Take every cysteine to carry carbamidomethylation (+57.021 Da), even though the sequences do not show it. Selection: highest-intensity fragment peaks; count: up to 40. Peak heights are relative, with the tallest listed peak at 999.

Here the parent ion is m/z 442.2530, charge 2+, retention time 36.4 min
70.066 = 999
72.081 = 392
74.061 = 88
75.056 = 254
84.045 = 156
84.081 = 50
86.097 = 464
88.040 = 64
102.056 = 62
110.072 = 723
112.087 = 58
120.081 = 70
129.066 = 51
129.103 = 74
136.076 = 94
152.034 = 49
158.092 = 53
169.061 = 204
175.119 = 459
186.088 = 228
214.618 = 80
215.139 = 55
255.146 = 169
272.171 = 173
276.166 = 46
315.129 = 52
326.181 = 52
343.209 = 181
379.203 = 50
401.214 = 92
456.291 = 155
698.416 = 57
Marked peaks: 175.119 is y1 +R | 272.171 is y2 +P | 343.209 is y3 +A | 456.291 is y4 +I | 698.416 is y6 +EL | 186.088 is b2 +GQ | 315.129 is b3 +E | 255.146 is y2-NH3 | 326.181 is y3-NH3 | 169.061 is b2-NH3 | 158.092 is a2 | 70.066 is P immonium | 84.045 is E-H2O immonium | 86.097 is L/I immonium | 102.056 is E immonium | 112.087 is R-NH3 immonium
Peptide: GQELIAPR
How sure: high
Also possible: none
PTMs: none
Elemental formula: C38H66N12O12
Theoretical neutral mass: 882.4923 Da
Precursor mass error: -1.0 ppm
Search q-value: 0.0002

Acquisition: The sample analysed here came from Microbacterium sp. LEw-1055. Sample details: strain: Viu22. Enzymatic digestion was performed using trypsin. Instrument for these spectra: Q Exactive HF.